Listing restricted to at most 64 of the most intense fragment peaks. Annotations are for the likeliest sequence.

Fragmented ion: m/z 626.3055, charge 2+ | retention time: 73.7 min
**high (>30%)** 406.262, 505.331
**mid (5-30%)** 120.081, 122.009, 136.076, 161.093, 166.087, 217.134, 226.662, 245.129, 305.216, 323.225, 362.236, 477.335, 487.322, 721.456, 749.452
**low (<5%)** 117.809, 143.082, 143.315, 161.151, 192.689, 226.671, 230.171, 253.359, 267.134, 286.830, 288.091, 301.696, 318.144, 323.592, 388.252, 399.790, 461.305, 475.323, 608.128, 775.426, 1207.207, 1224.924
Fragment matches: 166.087 = y1 +F, 267.134 = y2 +T, 406.262 = b1 +[+304.2071]-T, 505.331 = b2 +V, 749.452 = b4 +PF, 487.322 = b2-H2O, 477.335 = a2, 721.456 = a4, 217.134 = internal-PF-CO, 245.129 = internal-PF, 120.081 = immonium F, 305.216 = whole tag
Best candidate: [+304.2071]-TVPFC[+45.9877]STF (confident)
PTMs: a TMTpro tag on the N-terminus and methylthio (MMTS) blocking on C5
Calculated mass: 1250.6000 Da
Mass error: -2.8 ppm
Matched intensity: 67%
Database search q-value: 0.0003
Protein match: Transketolase (TKT, P29401)
Measured neutral mass: 1250.596 Da

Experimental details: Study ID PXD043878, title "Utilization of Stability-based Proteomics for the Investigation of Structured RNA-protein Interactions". The sample under study is from Homo sapiens. Sample conditions: strain: LNCaP; material: nuclear lysate. Digest: trypsin. Spectra from Orbitrap Exploris 480, fragmentation method HCD.